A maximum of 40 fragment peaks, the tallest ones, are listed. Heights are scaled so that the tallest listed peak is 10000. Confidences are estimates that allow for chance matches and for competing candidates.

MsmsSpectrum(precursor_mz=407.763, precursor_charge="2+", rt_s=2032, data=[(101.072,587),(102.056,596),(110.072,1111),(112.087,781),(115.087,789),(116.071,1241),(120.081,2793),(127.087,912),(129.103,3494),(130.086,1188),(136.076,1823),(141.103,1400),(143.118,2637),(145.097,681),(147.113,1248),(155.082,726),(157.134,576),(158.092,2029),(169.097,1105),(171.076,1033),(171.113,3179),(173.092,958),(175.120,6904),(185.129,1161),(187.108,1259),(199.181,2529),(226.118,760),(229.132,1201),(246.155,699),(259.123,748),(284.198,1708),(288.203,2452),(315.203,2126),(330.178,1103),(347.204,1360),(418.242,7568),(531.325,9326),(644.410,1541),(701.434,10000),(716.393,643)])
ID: IGIIATAR
How sure: 99%
Modifications: none
Intensity explained: 64%
Bonds covered: 7 of 7
Protein: Glutamate racemase (murI, A0AA87NQK6)
Order taken from the database: none
Fragment matches:
- Imm-R-17, 112.087
- a2, 143.118
- int AT-28, 145.097
- int AT-18, 155.082
- int IA-28, 157.134
- y1-17, 158.092
- b2, 171.113
- int AT, 173.092
- y1, 175.120
- int IA, 185.129
- y2-17, 229.132
- y2, 246.155
- b3, 284.198
- y3-17, 330.178
- y3, 347.204
- y4, 418.242
- y5, 531.325
- y6, 644.410
- y7, 701.434

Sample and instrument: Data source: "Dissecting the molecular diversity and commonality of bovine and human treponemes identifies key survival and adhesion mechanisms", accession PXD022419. Conditions of this sample: material: cell pellet. Digestion was done with trypsin. Acquisition instrument: Q Exactive.